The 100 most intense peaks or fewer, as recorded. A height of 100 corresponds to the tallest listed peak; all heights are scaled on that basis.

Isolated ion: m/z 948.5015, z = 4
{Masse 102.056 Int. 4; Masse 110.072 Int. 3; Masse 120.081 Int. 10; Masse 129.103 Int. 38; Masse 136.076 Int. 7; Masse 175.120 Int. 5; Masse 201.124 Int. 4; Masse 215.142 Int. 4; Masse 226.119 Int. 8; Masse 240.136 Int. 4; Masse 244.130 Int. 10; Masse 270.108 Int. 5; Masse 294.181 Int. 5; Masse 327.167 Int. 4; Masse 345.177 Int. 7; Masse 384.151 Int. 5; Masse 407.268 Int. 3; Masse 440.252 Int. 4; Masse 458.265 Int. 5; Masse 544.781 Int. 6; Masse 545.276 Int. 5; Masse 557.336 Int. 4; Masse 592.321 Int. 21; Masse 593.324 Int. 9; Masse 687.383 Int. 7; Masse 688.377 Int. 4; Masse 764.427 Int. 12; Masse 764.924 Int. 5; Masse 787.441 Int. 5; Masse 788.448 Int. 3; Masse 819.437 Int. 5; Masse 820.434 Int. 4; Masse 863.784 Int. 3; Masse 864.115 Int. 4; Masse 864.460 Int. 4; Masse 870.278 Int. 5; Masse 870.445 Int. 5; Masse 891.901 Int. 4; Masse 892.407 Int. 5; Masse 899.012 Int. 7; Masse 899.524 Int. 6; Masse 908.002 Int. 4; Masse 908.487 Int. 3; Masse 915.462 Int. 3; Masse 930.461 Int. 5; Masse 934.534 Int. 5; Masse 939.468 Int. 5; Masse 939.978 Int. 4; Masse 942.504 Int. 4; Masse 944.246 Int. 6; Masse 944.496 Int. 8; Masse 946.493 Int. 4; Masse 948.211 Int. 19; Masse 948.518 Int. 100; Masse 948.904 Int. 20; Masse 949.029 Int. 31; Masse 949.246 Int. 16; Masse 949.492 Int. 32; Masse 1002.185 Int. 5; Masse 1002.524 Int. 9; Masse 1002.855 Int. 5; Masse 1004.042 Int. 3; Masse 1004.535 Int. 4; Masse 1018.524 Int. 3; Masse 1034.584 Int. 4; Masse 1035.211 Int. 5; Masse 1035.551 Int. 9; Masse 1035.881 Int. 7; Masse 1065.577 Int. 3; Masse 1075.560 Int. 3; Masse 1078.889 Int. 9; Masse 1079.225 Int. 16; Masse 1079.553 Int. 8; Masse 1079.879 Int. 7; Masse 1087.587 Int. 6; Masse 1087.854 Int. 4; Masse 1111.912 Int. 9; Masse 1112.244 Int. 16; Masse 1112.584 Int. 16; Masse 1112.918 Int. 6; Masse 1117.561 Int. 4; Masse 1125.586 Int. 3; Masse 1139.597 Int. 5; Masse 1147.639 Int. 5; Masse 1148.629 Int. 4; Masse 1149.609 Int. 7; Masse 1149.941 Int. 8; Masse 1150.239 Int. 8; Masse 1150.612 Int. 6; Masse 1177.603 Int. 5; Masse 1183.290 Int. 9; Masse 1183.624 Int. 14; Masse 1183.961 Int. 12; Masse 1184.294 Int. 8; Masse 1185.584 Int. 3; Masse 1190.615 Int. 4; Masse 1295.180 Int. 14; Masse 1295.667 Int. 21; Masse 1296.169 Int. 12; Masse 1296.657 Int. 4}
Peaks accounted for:
129.103: y1-18
1112.244: y28^3+i
1079.225: y27^3+i
1112.584: y28^3+2i
1295.180: y21^2
1183.624: y30^3+i
1183.961: y30^3+2i
244.130: b2
120.081: immonium F
1111.912: y28^3
1035.551: y26^3+i
1183.290: y30^3
1078.889: y27^3
1002.524: y25^3+i
226.119: b2-18
1149.941: y29^3+i
944.496: p-17^4+i
1079.553: y27^3+2i
1184.294: y30^3+3i
345.177: b3
1079.879: y27^3+3i
1035.881: y26^3+2i
1149.609: y29^3
944.246: p-17^4
1112.918: y28^3+3i
1035.211: y26^3
1002.855: y25^3+2i
1002.185: y25^3
458.265: b4
787.441: b7
294.181: y2
557.336: b5
1004.535: y16^2+i
102.056: immonium E
688.377: b6
864.115: y21^3+i
1034.584: y8
327.167: b3-18
440.252: b4-18
1125.586: y18^2
863.784: y21^3
788.448: b7+i
407.268: y3
1004.042: y16^2
Proposed peptide: DKTIVMVASEKPIEQDWMDEAVKLQEELKIFK
Reliability: 90%
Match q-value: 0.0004 | Source protein: Methanogenesis marker protein 17 (MMP0656, Q6LZH2) | Organism: Methanococcus maripaludis | Observed mass: 3789.977 Da

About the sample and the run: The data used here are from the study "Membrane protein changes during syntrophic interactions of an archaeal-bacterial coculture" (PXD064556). Organisms in this study: Nitratidesulfovibrio vulgaris str. Hildenborough and Methanococcus maripaludis S2. Sample details: treatment: monoculture; material: whole cells; medium: CCMA medium, anaerobic, 37 °C; time: stationary phase. The digesting enzyme was trypsin. How were the spectra acquired? On Orbitrap Exploris 480, using HCD.